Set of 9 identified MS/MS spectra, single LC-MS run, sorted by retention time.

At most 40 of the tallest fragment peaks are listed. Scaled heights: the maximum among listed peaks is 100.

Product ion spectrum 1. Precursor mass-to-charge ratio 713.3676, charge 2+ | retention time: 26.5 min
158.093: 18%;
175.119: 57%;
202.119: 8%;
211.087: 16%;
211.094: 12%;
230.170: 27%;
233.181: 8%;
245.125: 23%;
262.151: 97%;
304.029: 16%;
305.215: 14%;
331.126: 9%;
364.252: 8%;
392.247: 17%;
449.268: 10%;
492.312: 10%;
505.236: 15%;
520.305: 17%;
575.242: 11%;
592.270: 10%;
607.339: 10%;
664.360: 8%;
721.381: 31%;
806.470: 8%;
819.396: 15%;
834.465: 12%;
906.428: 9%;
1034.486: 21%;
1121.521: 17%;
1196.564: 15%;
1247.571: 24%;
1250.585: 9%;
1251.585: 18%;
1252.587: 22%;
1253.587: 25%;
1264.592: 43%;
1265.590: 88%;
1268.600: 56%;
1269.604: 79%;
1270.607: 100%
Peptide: [TMTpro]-SGASGGLSGGESR
Est. probability: 99%
Other possibilities: none
Bond coverage: 10 of 12
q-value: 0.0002
Fragment annotation: 262.151 is y2, 175.119 is y1, 721.381 is b6, 245.125 is y2-NH3, 1034.486 is y12, 158.093 is y1-NH3, 520.305 is b3, 392.247 is b1, 819.396 is y9, 505.236 is y5, 305.215 is whole tag, 834.465 is b7, 575.242 is y6-NH3, 449.268 is b2, 592.270 is y6, 607.339 is b4, 492.312 is a3, 906.428 is y10, 331.126 is SGGE internal, 664.360 is b5, 806.470 is a7, 364.252 is a1

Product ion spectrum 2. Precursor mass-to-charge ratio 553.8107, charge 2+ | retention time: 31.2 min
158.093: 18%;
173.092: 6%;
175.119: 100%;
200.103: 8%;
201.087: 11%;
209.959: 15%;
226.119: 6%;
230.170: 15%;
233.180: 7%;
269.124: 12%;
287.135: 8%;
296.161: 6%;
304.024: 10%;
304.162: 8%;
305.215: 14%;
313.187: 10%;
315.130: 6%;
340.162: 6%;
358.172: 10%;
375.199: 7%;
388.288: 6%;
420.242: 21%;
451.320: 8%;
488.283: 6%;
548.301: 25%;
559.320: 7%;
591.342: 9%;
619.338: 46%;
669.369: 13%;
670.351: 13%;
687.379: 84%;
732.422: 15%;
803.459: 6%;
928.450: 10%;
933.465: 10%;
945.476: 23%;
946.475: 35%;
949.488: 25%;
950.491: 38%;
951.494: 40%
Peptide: [TMTpro]-DQALAER
Est. probability: 99%
Other possibilities: none
Bond coverage: 6 of 6
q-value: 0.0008
Fragment annotation: 175.119 is y1, 687.379 is y6, 619.338 is b3, 548.301 is b2, 420.242 is b1, 158.093 is y1-NH3, 732.422 is b4, 305.215 is whole tag, 670.351 is y6-NH3, 669.369 is y6-H2O, 201.087 is AE internal, 313.187 is QAL internal, 358.172 is y3-NH3, 591.342 is a3, 200.103 is QA internal, 304.162 is y2, 287.135 is y2-NH3, 559.320 is y5, 375.199 is y3, 173.092 is AE-CO internal, 803.459 is b5, 488.283 is y4

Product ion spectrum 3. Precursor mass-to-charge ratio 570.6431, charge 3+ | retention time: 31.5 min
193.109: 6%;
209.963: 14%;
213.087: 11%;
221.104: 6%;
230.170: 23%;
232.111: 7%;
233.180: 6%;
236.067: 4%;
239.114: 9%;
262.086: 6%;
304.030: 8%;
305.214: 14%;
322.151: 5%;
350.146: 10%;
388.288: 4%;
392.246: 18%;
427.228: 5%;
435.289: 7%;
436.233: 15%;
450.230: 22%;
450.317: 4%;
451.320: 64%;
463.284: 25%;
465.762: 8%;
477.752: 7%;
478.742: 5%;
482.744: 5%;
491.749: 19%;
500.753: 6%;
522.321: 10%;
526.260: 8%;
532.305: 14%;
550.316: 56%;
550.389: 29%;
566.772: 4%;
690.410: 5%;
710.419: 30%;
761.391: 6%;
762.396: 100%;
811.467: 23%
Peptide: [TMTpro]-SASPDHTC[Carbamidomethyl]VK[TMTpro]
Est. probability: 99%
Other possibilities: none
Bond coverage: 8 of 9
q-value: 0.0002
Fragment annotation: 762.396 is b5, 451.320 is y1, 550.316 is b3, 710.419 is y3, 550.389 is y2, 463.284 is b2, 811.467 is y4, 450.230 is b6++, 491.749 is b7-H2O++, 392.246 is b1, 532.305 is b3-H2O, 305.214 is whole tag, 213.087 is PD internal, 522.321 is a3, 350.146 is PDH internal, 239.114 is HT internal, 465.762 is y5-H2O++, 435.289 is a2, 262.086 is TC[Carbamidomethyl] internal, 221.104 is HT-H2O internal, 500.753 is b7++

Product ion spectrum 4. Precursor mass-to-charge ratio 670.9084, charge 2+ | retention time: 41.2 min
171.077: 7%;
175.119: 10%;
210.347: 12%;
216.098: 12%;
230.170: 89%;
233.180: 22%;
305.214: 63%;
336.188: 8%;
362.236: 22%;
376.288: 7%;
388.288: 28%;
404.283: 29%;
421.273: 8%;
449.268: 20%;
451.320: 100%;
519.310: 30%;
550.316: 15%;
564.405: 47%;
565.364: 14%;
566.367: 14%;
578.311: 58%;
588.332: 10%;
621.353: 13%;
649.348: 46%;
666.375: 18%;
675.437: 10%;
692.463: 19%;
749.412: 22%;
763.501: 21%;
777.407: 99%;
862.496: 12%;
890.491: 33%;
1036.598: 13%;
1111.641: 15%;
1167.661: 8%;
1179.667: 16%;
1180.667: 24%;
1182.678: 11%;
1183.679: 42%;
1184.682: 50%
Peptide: [TMTpro]-GSEAQLK[TMTpro]
Est. probability: 99%
Other possibilities: none
Bond coverage: 6 of 6
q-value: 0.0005
Protein's organism: Rattus norvegicus
Fragment annotation: 451.320 is y1, 777.407 is b5, 305.214 is whole tag, 578.311 is b3, 564.405 is y2, 649.348 is b4, 890.491 is b6, 362.236 is b1, 749.412 is a5, 763.501 is y4, 449.268 is b2, 692.463 is y3, 550.316 is a3, 621.353 is a4, 862.496 is a6, 675.437 is y3-NH3, 421.273 is a2

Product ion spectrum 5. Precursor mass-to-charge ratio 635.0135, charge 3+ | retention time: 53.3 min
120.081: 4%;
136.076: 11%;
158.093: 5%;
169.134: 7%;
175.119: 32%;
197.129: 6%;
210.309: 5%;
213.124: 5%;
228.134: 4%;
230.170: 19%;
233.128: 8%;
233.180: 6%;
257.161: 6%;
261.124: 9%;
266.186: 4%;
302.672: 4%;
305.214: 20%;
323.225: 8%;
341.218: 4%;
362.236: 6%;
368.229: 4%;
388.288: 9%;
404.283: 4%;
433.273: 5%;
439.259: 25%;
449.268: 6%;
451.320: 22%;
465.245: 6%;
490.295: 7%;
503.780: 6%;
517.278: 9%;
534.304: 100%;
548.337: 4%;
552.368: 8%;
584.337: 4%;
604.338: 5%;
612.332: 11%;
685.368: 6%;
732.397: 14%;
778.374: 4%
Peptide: [TMTpro]-C[Carbamidomethyl]LK[TMTpro]DEDPYVR
Est. probability: 90%
Other possibilities: none
Bond coverage: 4 of 9
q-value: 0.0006
Fragment annotation: 534.304 is y4, 175.119 is y1, 305.214 is whole tag, 136.076 is immonium Y, 261.124 is PY internal, 517.278 is y4-NH3, 233.128 is PY-CO internal, 685.368 is b6++, 465.245 is b1, 257.161 is y2-NH3, 158.093 is y1-NH3, 548.337 is K[TMTpro]D internal, 778.374 is y6

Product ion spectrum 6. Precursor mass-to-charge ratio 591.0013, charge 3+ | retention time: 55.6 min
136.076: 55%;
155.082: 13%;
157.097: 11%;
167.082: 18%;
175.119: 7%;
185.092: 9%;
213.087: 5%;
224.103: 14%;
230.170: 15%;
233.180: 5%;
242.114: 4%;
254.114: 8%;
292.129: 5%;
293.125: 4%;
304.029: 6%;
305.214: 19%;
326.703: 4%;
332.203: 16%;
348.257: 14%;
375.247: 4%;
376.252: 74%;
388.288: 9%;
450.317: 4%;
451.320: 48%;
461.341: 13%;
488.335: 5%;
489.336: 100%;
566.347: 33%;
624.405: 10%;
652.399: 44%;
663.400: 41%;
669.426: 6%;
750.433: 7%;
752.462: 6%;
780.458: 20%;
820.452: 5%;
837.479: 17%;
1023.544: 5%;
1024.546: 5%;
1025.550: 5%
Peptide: [TMTpro]-AIYQGPSSPDK[TMTpro]
Est. probability: 99%
Other possibilities: none
Bond coverage: 9 of 10
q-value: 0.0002
Protein's organism: Rattus norvegicus
Fragment annotation: 489.336 is b2, 376.252 is b1, 136.076 is immonium Y, 451.320 is y1, 652.399 is b3, 663.400 is y3, 566.347 is y2, 780.458 is b4, 305.214 is whole tag, 167.082 is PS-H2O internal, 837.479 is b5, 332.203 is y3++, 224.103 is GPS-H2O internal, 348.257 is a1, 155.082 is GP internal, 461.341 is a2, 157.097 is PS-CO internal, 624.405 is a3, 185.092 is PS internal, 750.433 is y4, 752.462 is a4, 292.129 is YQ internal, 213.087 is PD internal, 820.452 is b5-NH3, 242.114 is GPS internal

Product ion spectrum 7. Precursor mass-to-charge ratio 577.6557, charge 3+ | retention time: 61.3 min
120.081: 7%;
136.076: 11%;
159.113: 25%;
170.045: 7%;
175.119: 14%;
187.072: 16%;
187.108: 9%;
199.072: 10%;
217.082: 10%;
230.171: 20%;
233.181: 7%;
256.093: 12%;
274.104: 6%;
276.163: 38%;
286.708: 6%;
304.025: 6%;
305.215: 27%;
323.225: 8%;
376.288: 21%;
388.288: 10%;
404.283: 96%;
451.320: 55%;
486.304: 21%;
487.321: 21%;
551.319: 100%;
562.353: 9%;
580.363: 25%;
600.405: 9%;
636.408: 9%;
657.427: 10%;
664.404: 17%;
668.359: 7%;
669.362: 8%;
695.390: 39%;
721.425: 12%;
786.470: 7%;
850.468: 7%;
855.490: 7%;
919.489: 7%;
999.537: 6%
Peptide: [TMTpro]-VM[Oxidation]IGESVDEK[TMTpro]
Est. probability: 99%
Other possibilities: none
Bond coverage: 8 of 9
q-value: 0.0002
Protein's organism: Rattus norvegicus
Fragment annotation: 551.319 is b2, 404.283 is b1, 451.320 is y1, 695.390 is y3, 305.215 is whole tag, 580.363 is y2, 159.113 is SV-CO internal, 376.288 is a1, 487.321 is b2-CH4SO, 664.404 is b3, 187.072 is GE internal, 256.093 is GES-H2O internal, 721.425 is b4, 199.072 is ES-H2O internal, 217.082 is ES internal, 657.427 is b4-CH4SO, 636.408 is a3, 187.108 is SV internal, 600.405 is b3-CH4SO, 562.353 is y2-H2O, 786.470 is b5-CH4SO, 850.468 is b5, 919.489 is b6-H2O, 274.104 is GES internal

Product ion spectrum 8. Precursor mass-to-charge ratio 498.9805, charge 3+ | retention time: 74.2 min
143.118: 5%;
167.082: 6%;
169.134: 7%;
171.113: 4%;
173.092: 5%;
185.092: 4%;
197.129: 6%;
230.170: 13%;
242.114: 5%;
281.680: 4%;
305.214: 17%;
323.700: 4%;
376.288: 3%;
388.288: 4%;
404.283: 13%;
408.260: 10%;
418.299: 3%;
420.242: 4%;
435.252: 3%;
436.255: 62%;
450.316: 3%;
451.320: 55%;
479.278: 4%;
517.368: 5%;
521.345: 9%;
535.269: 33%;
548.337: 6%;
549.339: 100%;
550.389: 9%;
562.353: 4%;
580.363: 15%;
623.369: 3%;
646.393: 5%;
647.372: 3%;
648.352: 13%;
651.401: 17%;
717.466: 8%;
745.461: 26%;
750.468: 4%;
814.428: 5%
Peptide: [TMTpro]-MIPVVAEK[TMTpro]
Est. probability: 99%
Other possibilities: none
Bond coverage: 7 of 7
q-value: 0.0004
Protein's organism: Rattus norvegicus
Fragment annotation: 549.339 is b2, 436.255 is b1, 451.320 is y1, 745.461 is b4, 305.214 is whole tag, 651.401 is y3, 580.363 is y2, 408.260 is a1, 521.345 is a2, 717.466 is a4, 169.134 is PV-CO internal, 197.129 is PV internal, 143.118 is VA-CO internal, 646.393 is b3, 750.468 is y4, 281.680 is y2-H2O++, 562.353 is y2-H2O, 171.113 is VA internal

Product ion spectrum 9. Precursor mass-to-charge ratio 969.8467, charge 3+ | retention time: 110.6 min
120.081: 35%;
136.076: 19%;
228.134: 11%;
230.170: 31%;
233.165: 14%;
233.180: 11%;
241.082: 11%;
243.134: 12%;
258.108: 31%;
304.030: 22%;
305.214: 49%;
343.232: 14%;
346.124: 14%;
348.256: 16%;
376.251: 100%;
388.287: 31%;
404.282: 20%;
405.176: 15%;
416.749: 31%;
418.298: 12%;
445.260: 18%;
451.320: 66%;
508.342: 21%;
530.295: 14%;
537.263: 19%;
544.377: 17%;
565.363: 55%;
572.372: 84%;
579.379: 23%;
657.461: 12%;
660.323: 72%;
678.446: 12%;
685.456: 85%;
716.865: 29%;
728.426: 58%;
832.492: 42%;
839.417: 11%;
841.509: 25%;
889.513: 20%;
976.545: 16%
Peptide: [TMTpro]-APVIM[Oxidation]GSTEDVQEFLEIYNK[TMTpro]
Est. probability: 99%
Other possibilities: none
Bond coverage: 10 of 19
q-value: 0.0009
Protein's organism: Rattus norvegicus
Fragment annotation: 376.251 is b1, 685.456 is b4, 572.372 is b3, 451.320 is y1, 728.426 is y3, 565.363 is y2, 305.214 is whole tag, 832.492 is b5, 120.081 is immonium F, 258.108 is QE internal, 841.509 is y4, 889.513 is b6, 136.076 is immonium Y, 544.377 is a3, 348.256 is a1, 976.545 is b7, 405.176 is QEF internal, 346.124 is TED internal, 243.134 is LE internal, 657.461 is a4, 228.134 is VQ internal

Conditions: Organism of origin: Rattus norvegicus. Conditions of this sample: strain: Wistar (RjHan:WI), male; material: liver; fraction: 1. Protein cleavage by trypsin. Spectra were acquired by HCD fragmentation; the instrument was Q Exactive HF.